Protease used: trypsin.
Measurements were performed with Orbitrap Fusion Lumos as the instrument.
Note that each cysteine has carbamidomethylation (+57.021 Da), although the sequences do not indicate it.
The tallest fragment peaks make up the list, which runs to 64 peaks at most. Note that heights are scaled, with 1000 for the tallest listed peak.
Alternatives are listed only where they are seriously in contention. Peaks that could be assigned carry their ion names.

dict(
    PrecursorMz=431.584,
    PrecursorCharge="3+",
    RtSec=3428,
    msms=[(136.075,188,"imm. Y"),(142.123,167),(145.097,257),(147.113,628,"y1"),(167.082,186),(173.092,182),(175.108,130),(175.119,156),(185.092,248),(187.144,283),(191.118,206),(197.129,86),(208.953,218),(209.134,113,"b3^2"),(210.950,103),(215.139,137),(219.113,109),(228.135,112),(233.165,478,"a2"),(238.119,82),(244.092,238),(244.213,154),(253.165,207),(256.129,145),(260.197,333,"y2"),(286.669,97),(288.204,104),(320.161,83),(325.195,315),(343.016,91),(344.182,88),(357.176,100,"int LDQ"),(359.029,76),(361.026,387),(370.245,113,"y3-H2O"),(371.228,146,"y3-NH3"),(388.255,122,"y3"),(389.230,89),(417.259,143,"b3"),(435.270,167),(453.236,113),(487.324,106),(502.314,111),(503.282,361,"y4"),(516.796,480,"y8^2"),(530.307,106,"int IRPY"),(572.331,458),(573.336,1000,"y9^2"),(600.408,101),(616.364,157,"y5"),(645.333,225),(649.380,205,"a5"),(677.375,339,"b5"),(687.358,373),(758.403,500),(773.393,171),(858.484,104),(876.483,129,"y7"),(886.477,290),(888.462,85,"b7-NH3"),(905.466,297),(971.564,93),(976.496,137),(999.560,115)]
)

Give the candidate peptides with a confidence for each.
FIRPYLDQLK (confident)

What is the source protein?
19S cap proteasome S2 subunit (EHI_198010, C4MB71), residues 65 to 74.